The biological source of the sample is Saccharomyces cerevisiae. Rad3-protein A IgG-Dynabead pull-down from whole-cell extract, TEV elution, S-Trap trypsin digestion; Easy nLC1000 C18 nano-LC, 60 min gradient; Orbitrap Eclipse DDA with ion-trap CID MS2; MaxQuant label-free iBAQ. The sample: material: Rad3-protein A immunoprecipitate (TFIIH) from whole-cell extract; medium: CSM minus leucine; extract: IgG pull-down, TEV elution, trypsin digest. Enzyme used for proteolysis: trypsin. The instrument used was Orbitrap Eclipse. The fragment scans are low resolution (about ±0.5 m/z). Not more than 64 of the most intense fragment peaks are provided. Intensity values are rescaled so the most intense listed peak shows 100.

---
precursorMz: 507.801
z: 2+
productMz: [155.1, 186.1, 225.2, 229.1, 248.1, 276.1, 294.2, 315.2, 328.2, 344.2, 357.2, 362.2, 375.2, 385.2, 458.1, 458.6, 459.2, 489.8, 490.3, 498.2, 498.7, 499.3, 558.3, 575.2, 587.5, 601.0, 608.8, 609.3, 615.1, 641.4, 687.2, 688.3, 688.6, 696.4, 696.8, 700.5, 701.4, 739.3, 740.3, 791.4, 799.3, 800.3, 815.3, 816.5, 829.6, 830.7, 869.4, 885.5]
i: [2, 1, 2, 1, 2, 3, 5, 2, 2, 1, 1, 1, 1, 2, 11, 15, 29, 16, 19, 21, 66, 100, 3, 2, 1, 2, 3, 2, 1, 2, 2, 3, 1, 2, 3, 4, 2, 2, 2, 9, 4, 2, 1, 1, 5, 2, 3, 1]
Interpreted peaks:
* 459.2 = y4
* 294.2 = y5^2+
* 700.5 = y6
* 829.6 = y7
* 498.7 = prec-H2O^2+
* 701.4 = y6 isotope
* 830.7 = y7 isotope
Putative peptide: NAEIQAIKK [fairly high, 95%]
PTMs: none | Matched intensity: 30% | Bond coverage: 4 of 8 | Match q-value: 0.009 | Protein match: DNA topoisomerase 2 (TOP2, P06786) | Organism: Saccharomyces cerevisiae | Observed mass: 1013.587 Da | Stretches of unproven order: N1-A2, A6-K9